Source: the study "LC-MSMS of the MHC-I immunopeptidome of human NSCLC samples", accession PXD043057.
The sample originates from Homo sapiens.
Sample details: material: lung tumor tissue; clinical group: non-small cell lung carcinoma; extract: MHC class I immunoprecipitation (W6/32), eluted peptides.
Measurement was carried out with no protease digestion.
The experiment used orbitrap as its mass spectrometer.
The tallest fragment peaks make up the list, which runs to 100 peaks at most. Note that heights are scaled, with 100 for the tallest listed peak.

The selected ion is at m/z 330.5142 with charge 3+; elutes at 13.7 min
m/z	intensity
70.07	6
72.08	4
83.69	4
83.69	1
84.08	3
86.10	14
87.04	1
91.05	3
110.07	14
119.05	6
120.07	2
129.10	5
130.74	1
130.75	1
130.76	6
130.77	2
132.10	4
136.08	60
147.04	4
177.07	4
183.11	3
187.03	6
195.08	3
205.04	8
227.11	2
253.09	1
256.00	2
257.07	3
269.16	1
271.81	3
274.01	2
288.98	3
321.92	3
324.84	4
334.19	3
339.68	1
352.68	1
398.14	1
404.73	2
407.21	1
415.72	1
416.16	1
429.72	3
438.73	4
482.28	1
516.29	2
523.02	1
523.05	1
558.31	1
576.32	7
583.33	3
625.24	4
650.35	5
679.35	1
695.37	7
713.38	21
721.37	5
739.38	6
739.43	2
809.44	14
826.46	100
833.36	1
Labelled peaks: 132.10 is y1, 269.16 is y2, 482.28 is y4, 583.33 is y5, 739.43 is y6, 826.46 is y7, 407.21 is b3, 721.37 is b6, 429.72 is b7(2+), 809.44 is y7-17, 404.73 is y7-18(2+), 352.68 is b6-17(2+), 324.84 is prec-17(3+), 86.10 is L/I immonium, 110.07 is H immonium, 136.08 is Y immonium
ID: YSRTGRHL
Est. probability: 0.99
Modified residues: none
Molecular formula: C42H68N16O12
Error: +0.5 ppm
Intensity explained: 59%
Bonds covered: 6 of 7
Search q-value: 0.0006
Protein: WD repeat-containing protein 46 (WDR46, O15213)
Precursor neutral mass: 988.521 Da